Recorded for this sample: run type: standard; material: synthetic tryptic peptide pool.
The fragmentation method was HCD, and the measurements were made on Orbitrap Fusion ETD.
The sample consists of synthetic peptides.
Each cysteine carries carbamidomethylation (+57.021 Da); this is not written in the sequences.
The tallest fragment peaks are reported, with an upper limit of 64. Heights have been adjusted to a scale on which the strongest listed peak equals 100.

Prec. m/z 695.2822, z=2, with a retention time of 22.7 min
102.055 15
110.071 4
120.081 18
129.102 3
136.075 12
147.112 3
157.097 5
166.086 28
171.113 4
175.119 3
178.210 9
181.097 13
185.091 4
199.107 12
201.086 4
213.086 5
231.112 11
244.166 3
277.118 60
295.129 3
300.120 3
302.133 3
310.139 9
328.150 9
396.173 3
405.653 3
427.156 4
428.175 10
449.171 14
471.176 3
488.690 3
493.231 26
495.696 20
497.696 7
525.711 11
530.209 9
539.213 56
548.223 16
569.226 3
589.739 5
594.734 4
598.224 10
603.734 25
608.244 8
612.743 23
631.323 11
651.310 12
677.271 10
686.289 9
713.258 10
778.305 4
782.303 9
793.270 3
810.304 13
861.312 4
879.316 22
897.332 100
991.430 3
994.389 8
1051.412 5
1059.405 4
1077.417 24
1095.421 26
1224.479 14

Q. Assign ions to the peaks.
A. 102.055 (imm(E)) | 110.071 (imm(H)) | 120.081 (imm(F)) | 157.097 (a(2)) | 166.086 (y(1)) | 171.113 (int. PT-28) | 181.097 (int. PT-18) | 185.091 (b(2)) | 199.107 (int. PT) | 213.086 (int. PD) | 277.118 (y(2)-18) | 295.129 (y(2)) | 300.120 (b(3)) | 310.139 (int. PTE-18) | 328.150 (int. PTE) | 396.173 (y(3)) | 427.156 (int. HSSD) | 449.171 (b(9)^2) | 471.176 (b(5)) | 488.690 (b(10)-18^2) | 493.231 (y(4)) | 497.696 (b(10)^2) | 539.213 (b(11)-18^2) | 548.223 (b(11)^2) | 594.734 (y(11)-17^2) | 603.734 (b(12)-18^2) | 608.244 (b(6)) | 612.743 (b(12)^2) | 677.271 (b(7)-18) | 782.303 (b(8)) | 879.316 (b(9)-18) | 897.332 (b(9)) | 994.389 (b(10)) | 1077.417 (b(11)-18) | 1095.421 (b(11)) | 1224.479 (b(12))

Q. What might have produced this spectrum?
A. SPDGNHSSDPTEF
Assignment confidence: 99%

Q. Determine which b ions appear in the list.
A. b2, b3, b5, b6, b8, b9, b10, b11 and b12.